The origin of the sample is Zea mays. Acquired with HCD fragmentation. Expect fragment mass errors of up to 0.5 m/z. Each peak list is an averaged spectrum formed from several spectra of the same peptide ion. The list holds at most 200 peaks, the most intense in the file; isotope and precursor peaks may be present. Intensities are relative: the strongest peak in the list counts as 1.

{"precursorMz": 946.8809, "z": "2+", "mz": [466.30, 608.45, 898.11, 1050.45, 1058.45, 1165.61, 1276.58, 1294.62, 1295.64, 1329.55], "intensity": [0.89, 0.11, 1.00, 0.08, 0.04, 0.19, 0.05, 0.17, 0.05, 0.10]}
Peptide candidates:
  GEGEKEDS(ph)EDEAAPPPR	90%
Intensity explained: 98%
Fragment assignments: 466.30: y4, 608.45: y6, 1050.45: y10-H3PO4, 1165.61: y11-H3PO4, 1294.62: y12-H3PO4, 1058.45: b10-H3PO4, 1329.55: b13-H3PO4, 898.11: prec-H3PO4++, 1295.64: y12-H3PO4 13C